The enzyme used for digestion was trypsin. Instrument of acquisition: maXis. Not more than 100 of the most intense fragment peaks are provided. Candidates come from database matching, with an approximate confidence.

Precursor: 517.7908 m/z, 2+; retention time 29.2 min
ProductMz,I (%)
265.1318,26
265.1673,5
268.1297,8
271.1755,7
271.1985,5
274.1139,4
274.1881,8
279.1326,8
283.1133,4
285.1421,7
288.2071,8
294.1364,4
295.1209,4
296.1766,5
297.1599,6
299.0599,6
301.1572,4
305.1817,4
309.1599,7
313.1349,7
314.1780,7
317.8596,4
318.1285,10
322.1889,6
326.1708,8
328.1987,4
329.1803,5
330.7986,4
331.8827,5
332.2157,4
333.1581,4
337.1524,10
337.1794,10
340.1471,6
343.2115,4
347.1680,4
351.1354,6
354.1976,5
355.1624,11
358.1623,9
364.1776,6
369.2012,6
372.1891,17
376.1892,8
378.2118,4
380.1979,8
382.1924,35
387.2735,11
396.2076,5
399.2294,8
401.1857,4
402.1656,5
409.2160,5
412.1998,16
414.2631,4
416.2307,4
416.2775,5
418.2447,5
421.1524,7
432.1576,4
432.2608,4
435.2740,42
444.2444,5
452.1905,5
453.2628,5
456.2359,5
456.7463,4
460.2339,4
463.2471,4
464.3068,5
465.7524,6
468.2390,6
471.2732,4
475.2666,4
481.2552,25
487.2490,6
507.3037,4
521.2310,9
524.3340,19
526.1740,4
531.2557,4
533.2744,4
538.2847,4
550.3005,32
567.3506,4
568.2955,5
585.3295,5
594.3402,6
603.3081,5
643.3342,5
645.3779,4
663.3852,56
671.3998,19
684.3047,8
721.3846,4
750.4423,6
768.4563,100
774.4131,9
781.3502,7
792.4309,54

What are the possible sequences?
NKELDFLR
Probability: 99%
Next best: none

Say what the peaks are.
y5	663.39
y6	792.43
y3	435.27
y4	550.30
b3	372.19
b3-NH3	355.16
int(ELD)	358.16
y6-H2O	774.41
y2	288.21
int(LDF)	376.19
y2-NH3	271.18
y3-NH3	418.24
y5-H2O	645.38
y4-NH3	533.27

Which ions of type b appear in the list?
b3.

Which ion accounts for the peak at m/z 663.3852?
m/z 663.3852 = y5; the last 5 residues (LDFLR), charge 1+.